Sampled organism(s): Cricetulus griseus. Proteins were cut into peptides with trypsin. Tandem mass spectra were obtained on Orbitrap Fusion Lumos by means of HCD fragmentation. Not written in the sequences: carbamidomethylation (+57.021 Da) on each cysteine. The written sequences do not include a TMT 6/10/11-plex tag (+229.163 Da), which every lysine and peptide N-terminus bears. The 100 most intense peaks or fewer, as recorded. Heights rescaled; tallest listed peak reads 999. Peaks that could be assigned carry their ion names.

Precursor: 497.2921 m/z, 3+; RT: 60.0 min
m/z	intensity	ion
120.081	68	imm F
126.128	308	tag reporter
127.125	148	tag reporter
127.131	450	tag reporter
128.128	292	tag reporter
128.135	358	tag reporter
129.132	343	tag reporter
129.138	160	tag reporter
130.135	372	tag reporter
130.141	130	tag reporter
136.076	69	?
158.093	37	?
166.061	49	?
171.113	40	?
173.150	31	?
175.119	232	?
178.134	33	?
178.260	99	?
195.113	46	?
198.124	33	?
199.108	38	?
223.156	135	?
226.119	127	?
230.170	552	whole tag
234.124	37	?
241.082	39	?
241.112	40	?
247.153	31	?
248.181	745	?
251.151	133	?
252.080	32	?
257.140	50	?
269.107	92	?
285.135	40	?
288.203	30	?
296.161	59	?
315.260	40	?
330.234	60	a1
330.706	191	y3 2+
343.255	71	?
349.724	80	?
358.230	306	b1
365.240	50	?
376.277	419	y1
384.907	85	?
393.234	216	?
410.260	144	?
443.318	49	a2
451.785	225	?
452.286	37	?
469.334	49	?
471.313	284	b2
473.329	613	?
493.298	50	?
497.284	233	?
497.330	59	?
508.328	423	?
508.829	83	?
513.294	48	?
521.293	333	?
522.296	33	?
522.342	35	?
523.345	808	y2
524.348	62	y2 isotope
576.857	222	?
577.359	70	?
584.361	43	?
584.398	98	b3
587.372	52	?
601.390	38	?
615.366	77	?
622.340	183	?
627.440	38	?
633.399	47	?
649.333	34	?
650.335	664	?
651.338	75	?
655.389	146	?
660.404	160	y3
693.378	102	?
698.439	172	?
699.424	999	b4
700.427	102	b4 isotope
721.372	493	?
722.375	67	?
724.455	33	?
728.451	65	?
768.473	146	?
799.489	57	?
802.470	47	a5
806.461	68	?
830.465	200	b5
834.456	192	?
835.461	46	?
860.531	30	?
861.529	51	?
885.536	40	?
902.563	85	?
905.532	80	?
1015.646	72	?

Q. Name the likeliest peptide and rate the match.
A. QLLDMHFK (confidence 99%)

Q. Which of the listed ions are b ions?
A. b1, b2, b3, b4 and b5.